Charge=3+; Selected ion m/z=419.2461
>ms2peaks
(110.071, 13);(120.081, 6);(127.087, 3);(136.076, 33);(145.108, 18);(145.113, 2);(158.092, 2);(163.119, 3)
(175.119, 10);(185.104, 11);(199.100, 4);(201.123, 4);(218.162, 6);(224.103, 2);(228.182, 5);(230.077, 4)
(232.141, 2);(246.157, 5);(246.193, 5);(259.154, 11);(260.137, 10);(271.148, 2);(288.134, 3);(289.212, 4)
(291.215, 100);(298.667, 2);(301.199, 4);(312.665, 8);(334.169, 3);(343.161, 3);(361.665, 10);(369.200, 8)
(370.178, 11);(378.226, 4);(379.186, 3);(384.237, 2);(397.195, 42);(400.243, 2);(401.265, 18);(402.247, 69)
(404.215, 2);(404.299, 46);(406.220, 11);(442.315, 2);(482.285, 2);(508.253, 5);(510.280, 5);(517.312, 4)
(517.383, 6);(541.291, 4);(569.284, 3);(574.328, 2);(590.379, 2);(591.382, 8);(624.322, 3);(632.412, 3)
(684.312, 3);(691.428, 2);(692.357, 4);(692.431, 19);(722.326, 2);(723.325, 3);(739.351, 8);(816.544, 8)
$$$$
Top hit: [+144.1021]-DHINDIIK[+144.1021]
Reliability: almost certain, 99%
PTMs: an iTRAQ 4-plex tag on the N-terminus and an iTRAQ 4-plex tag on K8
Molecular formula: C50[13C]6H94N14[15N]2O16
Monoisotopic mass: 1254.7176 Da
Mass error: -0.9 ppm
Bonds covered: 7 of 7
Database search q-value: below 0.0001
Source protein: Ras GTPase-activating-like protein IQGAP1 (Iqgap1, Q9JKF1)
Protein's organism: Mus musculus
Order not fixed by the main ion series: none
Peak assignments:
291.215,y1
404.299,y2
517.383,y3
632.412,y4
260.137,b1
397.195,b2
199.100,b2^2+
510.280,b3
624.322,b4
312.665,b4^2+
739.351,b5
370.178,b5^2+
379.186,b2-H2O
722.326,b5-NH3
361.665,b5-NH3^2+
232.141,a1
369.200,a2
482.285,a3
230.077,int. ND
343.161,int. IND
110.071,H immonium
145.108,cleaved tag

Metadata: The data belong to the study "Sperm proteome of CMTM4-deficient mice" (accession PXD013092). Source species: Mus musculus. Cmtm4 knockout mice made by CRISPR-Cas9 show male infertility. Sperm proteins from pooled knockout and wild-type mice were compared by iTRAQ-labelled quantitative proteomics. The sample: material: sperm; itraq mix: Cmtm4 knockout and wild type. Protease used: trypsin. Data were collected on Q Exactive.